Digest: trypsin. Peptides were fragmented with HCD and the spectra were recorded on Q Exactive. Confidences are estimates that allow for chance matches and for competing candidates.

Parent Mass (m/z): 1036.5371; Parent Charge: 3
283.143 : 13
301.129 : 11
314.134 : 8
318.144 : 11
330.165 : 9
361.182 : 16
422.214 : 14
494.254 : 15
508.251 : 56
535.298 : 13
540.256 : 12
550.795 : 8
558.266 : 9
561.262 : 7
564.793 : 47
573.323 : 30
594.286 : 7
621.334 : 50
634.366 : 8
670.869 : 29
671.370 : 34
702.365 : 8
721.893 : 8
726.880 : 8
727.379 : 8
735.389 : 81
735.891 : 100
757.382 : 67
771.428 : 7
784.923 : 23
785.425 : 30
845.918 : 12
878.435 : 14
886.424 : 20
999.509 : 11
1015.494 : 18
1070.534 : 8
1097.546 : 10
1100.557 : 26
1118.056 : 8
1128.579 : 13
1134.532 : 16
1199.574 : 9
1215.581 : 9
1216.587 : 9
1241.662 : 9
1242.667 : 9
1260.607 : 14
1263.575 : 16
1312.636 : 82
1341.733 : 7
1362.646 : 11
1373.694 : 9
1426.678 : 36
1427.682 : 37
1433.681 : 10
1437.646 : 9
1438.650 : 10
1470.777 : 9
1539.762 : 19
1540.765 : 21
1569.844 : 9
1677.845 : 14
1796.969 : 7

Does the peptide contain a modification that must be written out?
No, nothing to report.

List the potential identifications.
NGLHLVEDHILVEVINPDTLEPVAEGER - near certain

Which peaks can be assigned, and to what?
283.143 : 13 ?
301.129 : 11 ?
314.134 : 8 int(PDT)
318.144 : 11 ?
330.165 : 9 int(DTL)
361.182 : 16 y3
422.214 : 14 b4
494.254 : 15 ?
508.251 : 56 b9^2
535.298 : 13 b5
540.256 : 12 ?
550.795 : 8 ?
558.266 : 9 ?
561.262 : 7 y5
564.793 : 47 b10^2
573.323 : 30 ?
594.286 : 7 ?
621.334 : 50 b11^2
634.366 : 8 b6
670.869 : 29 b12^2
671.370 : 34 b12^2 M+1
702.365 : 8 ?
721.893 : 8 ?
726.880 : 8 b13-NH3^2
727.379 : 8 b13-NH3^2 M+1
735.389 : 81 b13^2
735.891 : 100 b13^2 M+1
757.382 : 67 y7
771.428 : 7 ?
784.923 : 23 b14^2
785.425 : 30 b14^2 M+1
845.918 : 12 ?
878.435 : 14 b8
886.424 : 20 y8
999.509 : 11 y9
1015.494 : 18 b9
1070.534 : 8 ?
1097.546 : 10 ?
1100.557 : 26 y10
1118.056 : 8 ?
1128.579 : 13 b10
1134.532 : 16 ?
1199.574 : 9 ?
1215.581 : 9 y11
1216.587 : 9 y11 M+1
1241.662 : 9 b11
1242.667 : 9 b11 M+1
1260.607 : 14 ?
1263.575 : 16 ?
1312.636 : 82 y12
1341.733 : 7 ?
1362.646 : 11 ?
1373.694 : 9 ?
1426.678 : 36 y13
1427.682 : 37 y13 M+1
1433.681 : 10 ?
1437.646 : 9 ?
1438.650 : 10 ?
1470.777 : 9 ?
1539.762 : 19 y14
1540.765 : 21 y14 M+1
1569.844 : 9 ?
1677.845 : 14 ?
1796.969 : 7 ?
Likely also present: FYSELAVEGLM[+15.9949]DEPSLEK (2+, m/z 1036.99): y5 573.323, y6 702.365, y10 1134.532, y11 1263.575, y12 1362.646, y13 1433.681